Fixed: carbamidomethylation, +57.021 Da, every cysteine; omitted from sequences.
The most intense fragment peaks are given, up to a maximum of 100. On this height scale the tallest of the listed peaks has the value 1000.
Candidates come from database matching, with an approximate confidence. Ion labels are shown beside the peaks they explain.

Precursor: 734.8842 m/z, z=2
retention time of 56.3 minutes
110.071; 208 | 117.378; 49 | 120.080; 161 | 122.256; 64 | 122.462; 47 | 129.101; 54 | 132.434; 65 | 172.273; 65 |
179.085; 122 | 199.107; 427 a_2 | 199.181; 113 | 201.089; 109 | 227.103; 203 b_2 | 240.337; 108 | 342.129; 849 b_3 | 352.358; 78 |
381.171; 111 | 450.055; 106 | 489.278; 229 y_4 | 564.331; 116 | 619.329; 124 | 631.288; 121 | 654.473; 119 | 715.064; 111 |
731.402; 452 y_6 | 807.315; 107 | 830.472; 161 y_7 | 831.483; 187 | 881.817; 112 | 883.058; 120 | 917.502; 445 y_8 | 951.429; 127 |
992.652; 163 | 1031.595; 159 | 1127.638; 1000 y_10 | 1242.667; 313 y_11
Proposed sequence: PEDPLSVLESLNR (99%)
Modifications: none; Calculated monoisotopic mass: 1467.7569 Da; Precursor error: -2.1 ppm; Matched intensity: 57%

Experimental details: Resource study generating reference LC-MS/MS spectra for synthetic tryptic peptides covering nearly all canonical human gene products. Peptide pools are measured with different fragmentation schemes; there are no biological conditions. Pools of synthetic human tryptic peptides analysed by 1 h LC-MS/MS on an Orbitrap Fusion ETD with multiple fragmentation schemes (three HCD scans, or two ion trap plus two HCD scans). Recorded for this sample: run type: standard. Fragmentation: HCD. Source: synthetic peptides.